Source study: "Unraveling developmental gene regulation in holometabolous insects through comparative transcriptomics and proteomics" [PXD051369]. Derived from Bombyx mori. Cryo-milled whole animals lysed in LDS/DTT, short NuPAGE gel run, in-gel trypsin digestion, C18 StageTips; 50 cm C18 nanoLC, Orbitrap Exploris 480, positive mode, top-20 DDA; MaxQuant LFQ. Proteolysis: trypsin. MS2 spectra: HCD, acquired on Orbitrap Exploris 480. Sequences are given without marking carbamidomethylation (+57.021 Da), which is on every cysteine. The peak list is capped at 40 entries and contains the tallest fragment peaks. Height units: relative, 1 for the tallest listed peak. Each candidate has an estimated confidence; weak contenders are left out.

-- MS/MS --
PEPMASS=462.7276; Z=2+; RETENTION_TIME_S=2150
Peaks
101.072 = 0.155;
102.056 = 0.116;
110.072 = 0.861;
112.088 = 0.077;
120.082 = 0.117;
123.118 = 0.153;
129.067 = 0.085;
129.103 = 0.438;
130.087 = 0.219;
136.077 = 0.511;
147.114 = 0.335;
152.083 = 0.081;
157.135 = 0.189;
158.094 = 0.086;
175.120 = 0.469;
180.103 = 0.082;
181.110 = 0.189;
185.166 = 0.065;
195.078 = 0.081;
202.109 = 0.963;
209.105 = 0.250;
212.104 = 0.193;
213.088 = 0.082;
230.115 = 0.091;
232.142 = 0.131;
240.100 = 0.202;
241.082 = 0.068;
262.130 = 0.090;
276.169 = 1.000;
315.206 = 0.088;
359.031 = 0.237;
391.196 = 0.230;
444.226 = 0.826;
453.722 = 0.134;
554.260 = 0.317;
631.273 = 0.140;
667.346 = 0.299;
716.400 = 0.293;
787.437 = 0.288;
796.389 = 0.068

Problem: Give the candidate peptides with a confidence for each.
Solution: QELYDTR, probability 99%

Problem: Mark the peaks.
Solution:
101.072 a1
102.056 imm E
112.088 imm R-NH3
136.077 imm Y
158.094 y1-NH3
175.120 y1
230.115 a2
240.100 b2-H2O
241.082 b2-NH3
276.169 y2
391.196 y3
453.722 parent-H2O^2
554.260 y4
631.273 b5-H2O
667.346 y5
796.389 y6

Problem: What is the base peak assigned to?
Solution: The m/z 276.169 peak is y2, meaning the last 2 residues (TR), charge 1+.

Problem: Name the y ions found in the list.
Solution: y1, y2, y3, y4, y5 and y6.

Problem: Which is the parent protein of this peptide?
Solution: Protein Spindly (101735996, A0A8R2AHJ3), residues 46 to 52.

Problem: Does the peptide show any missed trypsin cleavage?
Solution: Missed cleavages: none.